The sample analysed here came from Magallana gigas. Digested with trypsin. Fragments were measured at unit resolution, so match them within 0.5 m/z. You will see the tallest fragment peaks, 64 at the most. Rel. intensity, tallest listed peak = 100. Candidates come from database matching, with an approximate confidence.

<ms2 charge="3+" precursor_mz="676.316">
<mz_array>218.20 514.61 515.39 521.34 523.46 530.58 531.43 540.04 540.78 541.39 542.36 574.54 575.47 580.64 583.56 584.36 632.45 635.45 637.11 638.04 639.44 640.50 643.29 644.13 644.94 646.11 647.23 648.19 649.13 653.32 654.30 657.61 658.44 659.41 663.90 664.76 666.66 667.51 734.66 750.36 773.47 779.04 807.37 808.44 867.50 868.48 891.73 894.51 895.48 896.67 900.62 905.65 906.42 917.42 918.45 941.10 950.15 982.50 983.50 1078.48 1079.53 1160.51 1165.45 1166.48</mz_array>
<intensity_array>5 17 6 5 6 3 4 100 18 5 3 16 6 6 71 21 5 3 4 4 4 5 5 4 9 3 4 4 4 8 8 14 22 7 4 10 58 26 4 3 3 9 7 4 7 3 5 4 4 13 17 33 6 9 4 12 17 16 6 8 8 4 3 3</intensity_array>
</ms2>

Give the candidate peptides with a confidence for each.
KVNEAEPVDQGSDHSSEAK, confident

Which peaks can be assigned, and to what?
y_2 218.20
y_5 521.34
y_10^2+ 523.46
b_6-18 653.32
y_6 658.44
y_6 M+1 659.41
b_7-18 750.36
y_7 773.47
y_15^2+ 779.04
b_8 867.50
b_8 M+1 868.48
b_17-18^2+ 896.67
y_17^2+ 900.62
b_17^2+ 905.65
y_9 917.42
y_9 M+1 918.45
b_18^2+ or y_18-18^2+ 941.10
y_18^2+ 950.15
b_9 982.50
b_9 M+1 983.50
y_11 1160.51

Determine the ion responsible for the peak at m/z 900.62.
m/z 900.62 = y_17^2+; the last 17 residues (NEAEPVDQGSDHSSEAK), charge 2+.